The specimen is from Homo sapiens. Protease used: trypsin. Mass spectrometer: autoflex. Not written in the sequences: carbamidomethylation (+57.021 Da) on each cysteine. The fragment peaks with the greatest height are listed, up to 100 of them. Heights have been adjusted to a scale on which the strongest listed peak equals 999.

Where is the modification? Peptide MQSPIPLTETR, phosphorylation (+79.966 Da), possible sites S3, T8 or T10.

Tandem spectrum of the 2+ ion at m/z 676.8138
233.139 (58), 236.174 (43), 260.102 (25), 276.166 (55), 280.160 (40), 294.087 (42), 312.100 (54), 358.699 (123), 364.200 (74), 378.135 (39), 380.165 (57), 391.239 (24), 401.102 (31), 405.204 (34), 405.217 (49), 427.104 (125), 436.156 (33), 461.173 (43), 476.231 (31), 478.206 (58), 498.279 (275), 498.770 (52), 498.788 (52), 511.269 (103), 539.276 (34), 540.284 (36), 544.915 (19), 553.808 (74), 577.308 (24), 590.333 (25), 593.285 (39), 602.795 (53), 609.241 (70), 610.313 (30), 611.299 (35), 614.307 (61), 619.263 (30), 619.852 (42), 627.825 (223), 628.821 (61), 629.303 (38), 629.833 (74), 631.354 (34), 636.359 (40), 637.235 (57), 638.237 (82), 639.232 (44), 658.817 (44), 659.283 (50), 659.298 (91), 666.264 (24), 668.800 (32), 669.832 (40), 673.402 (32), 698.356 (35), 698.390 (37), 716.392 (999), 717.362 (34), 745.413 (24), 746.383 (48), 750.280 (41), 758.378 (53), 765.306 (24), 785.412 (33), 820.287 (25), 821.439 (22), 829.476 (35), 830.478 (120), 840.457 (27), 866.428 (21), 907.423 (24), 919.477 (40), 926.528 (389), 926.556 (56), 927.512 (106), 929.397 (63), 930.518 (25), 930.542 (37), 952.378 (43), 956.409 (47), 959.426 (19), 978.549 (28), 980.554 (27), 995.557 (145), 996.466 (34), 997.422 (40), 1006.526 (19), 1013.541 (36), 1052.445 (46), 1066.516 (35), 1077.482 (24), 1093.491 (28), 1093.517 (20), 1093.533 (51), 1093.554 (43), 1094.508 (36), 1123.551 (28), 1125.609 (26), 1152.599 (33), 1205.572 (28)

S3 fits b3 at 427.104, y6 at 716.392 and y8 at 926.528; the alternative, T8, fails to. Ion evidence (b3 at 427.104, y6 at 716.392 and y8 at 926.528) fits S3, not T10. Site: S3. Peptide: MQS(ph)PIPLTETR.

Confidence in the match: near certain, 99%
Annotation:
b2	260.102
y2	276.166
y6++	358.699
y3	405.204
b3	427.104
y9-H3PO4++	498.279
y10-NH3++	602.795
a5	609.241
y10++	611.299
p-H3PO4++	627.825
b5	637.235
y6-H2O	698.390
y6	716.392
y7	829.476
y8	926.528
y9-H3PO4	995.557
b9	1077.482
y9	1093.533